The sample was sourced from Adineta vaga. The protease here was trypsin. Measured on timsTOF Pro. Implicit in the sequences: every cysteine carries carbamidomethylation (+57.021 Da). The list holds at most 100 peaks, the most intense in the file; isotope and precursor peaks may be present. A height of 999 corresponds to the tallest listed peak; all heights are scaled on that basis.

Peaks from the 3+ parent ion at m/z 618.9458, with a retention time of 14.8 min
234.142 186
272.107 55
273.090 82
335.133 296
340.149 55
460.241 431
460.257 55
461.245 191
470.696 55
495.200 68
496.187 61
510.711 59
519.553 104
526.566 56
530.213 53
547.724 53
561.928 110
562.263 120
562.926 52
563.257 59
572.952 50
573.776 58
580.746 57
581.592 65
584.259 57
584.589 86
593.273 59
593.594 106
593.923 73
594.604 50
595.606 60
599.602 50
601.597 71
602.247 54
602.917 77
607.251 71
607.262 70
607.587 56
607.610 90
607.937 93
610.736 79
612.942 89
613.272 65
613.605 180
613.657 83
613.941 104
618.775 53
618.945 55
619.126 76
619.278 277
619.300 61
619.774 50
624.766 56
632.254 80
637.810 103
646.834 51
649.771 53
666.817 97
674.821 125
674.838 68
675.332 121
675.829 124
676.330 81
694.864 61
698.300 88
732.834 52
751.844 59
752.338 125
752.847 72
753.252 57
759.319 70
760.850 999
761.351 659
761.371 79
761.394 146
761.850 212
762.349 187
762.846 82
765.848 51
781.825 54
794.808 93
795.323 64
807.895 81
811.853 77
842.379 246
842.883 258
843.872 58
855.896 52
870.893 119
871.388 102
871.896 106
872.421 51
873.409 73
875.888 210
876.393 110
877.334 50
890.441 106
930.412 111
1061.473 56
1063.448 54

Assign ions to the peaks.
234.142 y2 +SK; 460.241 y4 +PE; 761.394 y7 +GLM; 674.821 y12²⁺; 760.850 y14²⁺ +GD; 842.379 y15²⁺ +Y; 561.928 y15³⁺; 870.893 y16²⁺ +G; 335.133 b3 +NGY; 547.724 b10²⁺; 698.300 b13²⁺ +GLM; 872.421 y8-NH3; 573.776 y10-NH3²⁺; 637.810 y11-NH3²⁺; 751.844 y14-H2O²⁺; 752.338 y14-NH3²⁺; 612.942 prec-H2O³⁺; 618.945 prec³⁺; 461.245 y4+i; 562.263 y15³⁺+i; 613.272 prec-H2O³⁺+i; 761.351 y14²⁺+i; 761.850 y14²⁺+2i; 762.349 y14²⁺+3i; 842.883 y15²⁺+i; 871.388 y16²⁺+i; 871.896 y16²⁺+2i

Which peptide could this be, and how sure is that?
NGYGDGQHHQGLMPESK
P(correct): 99%